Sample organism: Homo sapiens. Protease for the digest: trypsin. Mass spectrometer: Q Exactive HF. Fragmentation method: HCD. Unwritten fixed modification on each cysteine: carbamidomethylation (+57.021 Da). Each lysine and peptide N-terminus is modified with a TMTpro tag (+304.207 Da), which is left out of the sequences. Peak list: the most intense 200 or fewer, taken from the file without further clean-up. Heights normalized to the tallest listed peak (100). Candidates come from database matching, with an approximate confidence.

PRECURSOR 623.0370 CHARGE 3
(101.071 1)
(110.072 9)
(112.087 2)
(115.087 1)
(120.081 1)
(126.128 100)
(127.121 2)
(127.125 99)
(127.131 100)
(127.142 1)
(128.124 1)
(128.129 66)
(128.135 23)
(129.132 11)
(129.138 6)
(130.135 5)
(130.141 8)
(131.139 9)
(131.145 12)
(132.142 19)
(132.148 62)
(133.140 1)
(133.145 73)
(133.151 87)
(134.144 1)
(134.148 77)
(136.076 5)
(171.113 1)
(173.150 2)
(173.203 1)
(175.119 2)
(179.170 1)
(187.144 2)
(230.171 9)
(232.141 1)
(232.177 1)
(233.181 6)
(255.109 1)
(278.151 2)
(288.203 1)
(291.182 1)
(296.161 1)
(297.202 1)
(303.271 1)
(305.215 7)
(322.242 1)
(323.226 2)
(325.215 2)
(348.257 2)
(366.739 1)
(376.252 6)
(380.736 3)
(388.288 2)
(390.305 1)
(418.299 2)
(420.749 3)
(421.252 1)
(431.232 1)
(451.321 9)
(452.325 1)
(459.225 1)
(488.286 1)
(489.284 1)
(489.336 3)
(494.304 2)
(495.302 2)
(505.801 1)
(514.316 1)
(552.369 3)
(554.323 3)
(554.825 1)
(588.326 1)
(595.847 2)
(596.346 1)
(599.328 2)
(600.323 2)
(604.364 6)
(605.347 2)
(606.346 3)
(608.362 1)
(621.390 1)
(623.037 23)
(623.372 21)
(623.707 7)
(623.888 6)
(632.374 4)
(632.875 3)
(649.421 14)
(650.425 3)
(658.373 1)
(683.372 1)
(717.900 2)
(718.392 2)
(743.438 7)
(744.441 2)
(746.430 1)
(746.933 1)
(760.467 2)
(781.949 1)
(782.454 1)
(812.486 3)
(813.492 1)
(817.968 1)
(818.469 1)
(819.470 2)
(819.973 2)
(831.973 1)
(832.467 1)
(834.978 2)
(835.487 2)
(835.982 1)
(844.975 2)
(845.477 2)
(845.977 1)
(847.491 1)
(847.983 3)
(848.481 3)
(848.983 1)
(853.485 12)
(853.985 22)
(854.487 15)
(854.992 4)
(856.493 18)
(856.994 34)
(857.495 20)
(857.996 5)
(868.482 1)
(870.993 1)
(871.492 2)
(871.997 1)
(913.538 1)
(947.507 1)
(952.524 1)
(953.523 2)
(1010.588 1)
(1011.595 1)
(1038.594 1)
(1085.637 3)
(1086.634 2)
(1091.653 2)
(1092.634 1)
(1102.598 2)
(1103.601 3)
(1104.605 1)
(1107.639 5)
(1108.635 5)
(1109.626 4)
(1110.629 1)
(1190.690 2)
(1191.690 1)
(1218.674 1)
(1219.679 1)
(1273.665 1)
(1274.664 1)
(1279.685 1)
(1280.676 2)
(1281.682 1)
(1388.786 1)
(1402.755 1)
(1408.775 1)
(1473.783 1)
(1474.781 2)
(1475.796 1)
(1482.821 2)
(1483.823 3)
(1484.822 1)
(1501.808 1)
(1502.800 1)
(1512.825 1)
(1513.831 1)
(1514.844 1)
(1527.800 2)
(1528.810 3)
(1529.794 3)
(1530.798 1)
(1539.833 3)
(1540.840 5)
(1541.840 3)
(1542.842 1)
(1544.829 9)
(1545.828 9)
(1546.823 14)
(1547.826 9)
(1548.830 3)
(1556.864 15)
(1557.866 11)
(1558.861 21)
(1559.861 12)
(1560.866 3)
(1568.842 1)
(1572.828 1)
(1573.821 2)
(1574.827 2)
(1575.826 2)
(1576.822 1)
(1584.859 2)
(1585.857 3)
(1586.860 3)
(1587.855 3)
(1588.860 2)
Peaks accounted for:
m/z 451.321: y1
m/z 552.369: y2
m/z 649.421: y3
m/z 325.215: y3++
m/z 812.486: y4
m/z 913.538: y5
m/z 1010.588: y6
m/z 505.801: y6++
m/z 1107.639: y7
m/z 554.323: y7++
m/z 632.374: y8++
m/z 746.430: y10++
m/z 376.252: b1
m/z 489.336: b2
m/z 604.364: b3
m/z 760.467: b4
m/z 380.736: b4++
m/z 1218.674: b8
m/z 658.373: b9++
m/z 743.438: b4-NH3
m/z 420.749: b5-NH3++
m/z 1038.594: b7-NH3
m/z 348.257: a1
m/z 1190.690: a8
m/z 623.037: p+++
m/z 278.151: int. PPT-H2O
m/z 296.161: int. PPT
m/z 459.225: int. PPTY
m/z 112.087: imm(R-NH3)
m/z 136.076: imm(Y)
m/z 305.215: whole tag
m/z 126.128: reporter ion
m/z 127.121: reporter ion
m/z 127.125: reporter ion
m/z 127.131: reporter ion
m/z 128.124: reporter ion
m/z 128.129: reporter ion
m/z 128.135: reporter ion
m/z 129.132: reporter ion
m/z 129.138: reporter ion
m/z 130.135: reporter ion
m/z 130.141: reporter ion
m/z 131.139: reporter ion
m/z 131.145: reporter ion
m/z 132.142: reporter ion
m/z 132.148: reporter ion
m/z 133.140: reporter ion
m/z 133.145: reporter ion
m/z 133.151: reporter ion
m/z 134.144: reporter ion
m/z 134.148: reporter ion
m/z 421.252: b5-NH3++ iso1
m/z 452.325: y1 iso1
m/z 554.825: y7++ iso1
m/z 623.372: p+++ iso1
m/z 623.707: p+++ iso2
m/z 632.875: y8++ iso1
m/z 650.425: y3 iso1
m/z 744.441: b4-NH3 iso1
m/z 746.933: y10++ iso1
m/z 813.492: y4 iso1
m/z 1011.595: y6 iso1
m/z 1108.635: y7 iso1
m/z 1191.690: a8 iso1
m/z 1219.679: b8 iso1
Proposed peptide: ALN(deam)RPPTYPTK
Reliability: firm, 99%
Chemical formula: C73[13C]14H141N17[15N]4O23
Monoisotopic mass: 1866.0860 Da
Share of listed intensity explained: 68%
Bonds covered: 10 of 10
From protein: Eukaryotic translation initiation factor 5 (EIF5, P55010)
Position in protein: 45-55
Organism: Homo sapiens
Order not fixed by the main ion series: none